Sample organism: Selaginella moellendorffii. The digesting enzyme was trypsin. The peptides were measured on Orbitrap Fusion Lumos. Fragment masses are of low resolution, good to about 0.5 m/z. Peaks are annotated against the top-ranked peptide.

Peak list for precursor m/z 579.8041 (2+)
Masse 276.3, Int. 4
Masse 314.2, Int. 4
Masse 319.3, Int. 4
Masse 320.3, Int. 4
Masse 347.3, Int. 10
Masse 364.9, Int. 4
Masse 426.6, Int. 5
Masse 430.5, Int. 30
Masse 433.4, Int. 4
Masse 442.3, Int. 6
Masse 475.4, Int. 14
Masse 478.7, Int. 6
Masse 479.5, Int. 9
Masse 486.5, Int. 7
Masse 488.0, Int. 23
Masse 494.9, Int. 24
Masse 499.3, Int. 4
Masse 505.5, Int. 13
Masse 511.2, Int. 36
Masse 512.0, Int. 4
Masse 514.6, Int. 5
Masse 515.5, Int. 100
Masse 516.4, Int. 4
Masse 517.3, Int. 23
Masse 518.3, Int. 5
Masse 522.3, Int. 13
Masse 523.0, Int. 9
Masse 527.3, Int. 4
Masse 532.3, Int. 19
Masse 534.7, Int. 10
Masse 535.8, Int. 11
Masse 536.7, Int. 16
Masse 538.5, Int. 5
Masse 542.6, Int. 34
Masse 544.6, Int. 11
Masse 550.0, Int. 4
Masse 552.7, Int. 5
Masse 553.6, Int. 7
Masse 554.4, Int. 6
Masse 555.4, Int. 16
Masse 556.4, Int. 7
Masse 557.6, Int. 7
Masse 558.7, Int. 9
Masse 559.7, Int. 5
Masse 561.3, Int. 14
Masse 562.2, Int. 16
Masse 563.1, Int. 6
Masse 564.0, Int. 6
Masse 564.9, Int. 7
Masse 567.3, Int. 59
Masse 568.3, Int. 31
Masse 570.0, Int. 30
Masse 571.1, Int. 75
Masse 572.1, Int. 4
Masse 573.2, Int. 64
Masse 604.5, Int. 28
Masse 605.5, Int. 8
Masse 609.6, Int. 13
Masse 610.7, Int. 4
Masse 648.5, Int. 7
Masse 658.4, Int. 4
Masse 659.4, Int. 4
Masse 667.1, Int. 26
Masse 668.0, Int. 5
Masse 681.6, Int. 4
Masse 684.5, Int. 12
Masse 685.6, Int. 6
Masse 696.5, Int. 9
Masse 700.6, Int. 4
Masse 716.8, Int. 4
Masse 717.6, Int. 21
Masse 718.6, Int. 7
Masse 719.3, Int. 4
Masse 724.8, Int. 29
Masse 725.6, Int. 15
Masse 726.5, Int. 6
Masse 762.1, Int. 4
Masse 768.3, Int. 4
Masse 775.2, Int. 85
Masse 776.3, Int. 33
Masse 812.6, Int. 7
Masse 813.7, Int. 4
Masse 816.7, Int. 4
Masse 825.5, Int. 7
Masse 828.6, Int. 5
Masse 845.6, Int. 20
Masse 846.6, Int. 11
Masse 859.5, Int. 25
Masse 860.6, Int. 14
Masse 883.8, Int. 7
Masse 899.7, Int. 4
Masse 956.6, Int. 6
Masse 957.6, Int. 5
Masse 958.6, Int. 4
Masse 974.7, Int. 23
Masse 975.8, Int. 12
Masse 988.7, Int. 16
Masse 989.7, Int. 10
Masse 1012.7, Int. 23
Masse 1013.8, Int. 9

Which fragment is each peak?
m/z 276.3: y2
m/z 347.3: y3
m/z 442.3: b4
m/z 475.4: y4
m/z 488.0: y8++
m/z 538.5: b5-NH3
m/z 544.6: y9++
m/z 555.4: b5
m/z 556.4: b5 isotope
m/z 571.1: precursor-H2O++
m/z 604.5: y5
m/z 605.5: y5 isotope
m/z 684.5: b6
m/z 685.6: b6 isotope
m/z 700.6: y6-NH3
m/z 717.6: y6
m/z 718.6: y6 isotope
m/z 812.6: b7
m/z 813.7: b7 isotope
m/z 828.6: y7-NH3
m/z 845.6: y7
m/z 846.6: y7 isotope
m/z 883.8: b8
m/z 956.6: y8-H2O
m/z 974.7: y8
m/z 975.8: y8 isotope
m/z 1012.7: b9
m/z 1013.8: b9 isotope

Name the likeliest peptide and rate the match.
ALEQLEQAEK
Confidence: 0.99

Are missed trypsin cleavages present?
No missed sites.